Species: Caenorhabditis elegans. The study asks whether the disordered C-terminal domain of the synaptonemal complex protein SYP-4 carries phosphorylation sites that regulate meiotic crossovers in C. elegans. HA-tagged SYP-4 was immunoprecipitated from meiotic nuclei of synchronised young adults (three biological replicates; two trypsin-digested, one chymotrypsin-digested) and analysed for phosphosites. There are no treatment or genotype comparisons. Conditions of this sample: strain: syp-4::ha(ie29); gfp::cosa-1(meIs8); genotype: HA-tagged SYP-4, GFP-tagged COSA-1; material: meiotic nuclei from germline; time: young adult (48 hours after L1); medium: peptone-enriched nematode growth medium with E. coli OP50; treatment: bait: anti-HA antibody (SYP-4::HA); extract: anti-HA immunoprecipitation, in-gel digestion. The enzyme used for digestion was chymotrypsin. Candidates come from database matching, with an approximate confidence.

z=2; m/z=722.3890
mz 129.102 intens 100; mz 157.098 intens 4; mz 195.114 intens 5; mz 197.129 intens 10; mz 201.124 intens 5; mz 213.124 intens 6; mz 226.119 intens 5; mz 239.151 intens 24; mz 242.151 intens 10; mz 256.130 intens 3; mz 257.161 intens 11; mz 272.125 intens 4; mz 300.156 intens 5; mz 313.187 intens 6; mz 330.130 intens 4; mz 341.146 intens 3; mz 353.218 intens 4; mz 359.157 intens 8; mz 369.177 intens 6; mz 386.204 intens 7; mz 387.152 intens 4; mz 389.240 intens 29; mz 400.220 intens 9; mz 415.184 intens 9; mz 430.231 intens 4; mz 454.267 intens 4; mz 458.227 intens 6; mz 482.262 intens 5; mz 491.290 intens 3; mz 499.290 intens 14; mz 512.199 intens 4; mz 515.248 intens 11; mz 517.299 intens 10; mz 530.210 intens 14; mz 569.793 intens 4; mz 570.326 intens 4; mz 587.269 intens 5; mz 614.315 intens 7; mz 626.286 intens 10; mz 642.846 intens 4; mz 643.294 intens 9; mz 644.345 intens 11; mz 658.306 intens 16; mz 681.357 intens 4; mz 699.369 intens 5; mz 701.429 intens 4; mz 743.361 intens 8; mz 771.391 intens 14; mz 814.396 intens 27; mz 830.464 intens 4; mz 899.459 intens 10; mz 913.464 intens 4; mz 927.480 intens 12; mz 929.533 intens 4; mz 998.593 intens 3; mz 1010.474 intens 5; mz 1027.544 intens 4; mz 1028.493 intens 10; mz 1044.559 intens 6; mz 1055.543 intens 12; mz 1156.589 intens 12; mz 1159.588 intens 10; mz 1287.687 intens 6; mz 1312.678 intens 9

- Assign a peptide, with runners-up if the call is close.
  GVKDDVEAIQKEL
How sure: secure, 99%

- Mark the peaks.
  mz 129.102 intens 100 a(2); mz 157.098 intens 4 b(2); mz 195.114 intens 5 unknown; mz 197.129 intens 10 unknown; mz 201.124 intens 5 unknown; mz 213.124 intens 6 unknown; mz 226.119 intens 5 unknown; mz 239.151 intens 24 unknown; mz 242.151 intens 10 int IQ; mz 256.130 intens 3 unknown; mz 257.161 intens 11 int QK; mz 272.125 intens 4 unknown; mz 300.156 intens 5 int VEA; mz 313.187 intens 6 int AIQ; mz 330.130 intens 4 int DDV; mz 341.146 intens 3 unknown; mz 353.218 intens 4 unknown; mz 359.157 intens 8 int KDD; mz 369.177 intens 6 unknown; mz 386.204 intens 7 int QKE; mz 387.152 intens 4 unknown; mz 389.240 intens 29 y(3); mz 400.220 intens 9 b(4); mz 415.184 intens 9 int DVEA; mz 430.231 intens 4 unknown; mz 454.267 intens 4 unknown; mz 458.227 intens 6 int VKDD; mz 482.262 intens 5 unknown; mz 491.290 intens 3 unknown; mz 499.290 intens 14 y(4)-H2O; mz 512.199 intens 4 unknown; mz 515.248 intens 11 b(5); mz 517.299 intens 10 y(4); mz 530.210 intens 14 unknown; mz 569.793 intens 4 unknown; mz 570.326 intens 4 unknown; mz 587.269 intens 5 unknown; mz 614.315 intens 7 b(6); mz 626.286 intens 10 unknown; mz 642.846 intens 4 unknown; mz 643.294 intens 9 unknown; mz 644.345 intens 11 y(11) 2+; mz 658.306 intens 16 unknown; mz 681.357 intens 4 unknown; mz 699.369 intens 5 unknown; mz 701.429 intens 4 unknown; mz 743.361 intens 8 b(7); mz 771.391 intens 14 unknown; mz 814.396 intens 27 b(8); mz 830.464 intens 4 y(7); mz 899.459 intens 10 unknown; mz 913.464 intens 4 unknown; mz 927.480 intens 12 b(9); mz 929.533 intens 4 y(8); mz 998.593 intens 3 unknown; mz 1010.474 intens 5 unknown; mz 1027.544 intens 4 a(10); mz 1028.493 intens 10 unknown; mz 1044.559 intens 6 y(9); mz 1055.543 intens 12 b(10); mz 1156.589 intens 12 unknown; mz 1159.588 intens 10 y(10); mz 1287.687 intens 6 y(11); mz 1312.678 intens 9 b(12)

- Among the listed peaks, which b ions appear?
  b2, b4, b5, b6, b7, b8, b9, b10 and b12.

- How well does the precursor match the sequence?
  The theoretical value, m/z 722.3881, yields a relative error of +1.2 ppm.